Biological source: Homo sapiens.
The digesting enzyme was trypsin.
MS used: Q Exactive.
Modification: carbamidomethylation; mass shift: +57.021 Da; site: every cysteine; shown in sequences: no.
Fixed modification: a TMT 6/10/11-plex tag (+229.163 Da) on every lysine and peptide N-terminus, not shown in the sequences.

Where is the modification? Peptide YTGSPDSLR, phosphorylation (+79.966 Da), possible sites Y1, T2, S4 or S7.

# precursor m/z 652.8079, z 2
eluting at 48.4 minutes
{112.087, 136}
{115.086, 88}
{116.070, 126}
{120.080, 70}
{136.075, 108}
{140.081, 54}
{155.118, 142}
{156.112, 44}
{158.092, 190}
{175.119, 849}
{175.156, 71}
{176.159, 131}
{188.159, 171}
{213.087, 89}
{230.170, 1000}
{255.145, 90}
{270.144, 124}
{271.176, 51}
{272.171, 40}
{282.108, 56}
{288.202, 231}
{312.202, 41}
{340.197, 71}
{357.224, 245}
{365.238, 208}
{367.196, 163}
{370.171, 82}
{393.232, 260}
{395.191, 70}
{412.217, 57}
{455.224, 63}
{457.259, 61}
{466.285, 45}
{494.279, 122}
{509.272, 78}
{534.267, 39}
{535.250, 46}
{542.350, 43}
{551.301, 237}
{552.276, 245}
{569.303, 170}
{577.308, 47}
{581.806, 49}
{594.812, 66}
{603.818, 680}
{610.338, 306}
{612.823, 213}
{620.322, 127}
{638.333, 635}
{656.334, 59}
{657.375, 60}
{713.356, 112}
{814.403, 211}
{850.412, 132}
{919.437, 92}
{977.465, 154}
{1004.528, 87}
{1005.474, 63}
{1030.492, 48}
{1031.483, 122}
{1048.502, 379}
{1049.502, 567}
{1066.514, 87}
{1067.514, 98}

It is on S7, making the peptide YTGSPDS[Phospho]LR. Looking at b4 at 638.333 and b6 at 850.412, the match is with S7, not with S4. b3 at 551.301, b4 at 638.333 and b6 at 850.412 can be matched with the modification on S7, but not with it on T2. What is seen for b1 at 393.232, b3 at 551.301 and b4 at 638.333 fits S7 and does not fit Y1.

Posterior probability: 0.99
Ion assignments: 112.087 is immonium R-NH3; 136.075 is immonium Y; 158.092 is y1-NH3; 175.119 is y1; 213.087 is internal-PD; 230.170 is cleaved tag; 271.176 is y2-NH3; 288.202 is y2; 357.224 is y3-H3PO4; 365.238 is a1; 393.232 is b1; 466.285 is a2; 494.279 is b2; 551.301 is b3; 569.303 is y5-H3PO4; 603.818 is p-H3PO4^2; 610.338 is a4; 620.322 is b4-H2O; 638.333 is b4; 656.334 is y6-H3PO4; 713.356 is y7-H3PO4; 814.403 is y8-H3PO4; 850.412 is b6; 919.437 is b7-H3PO4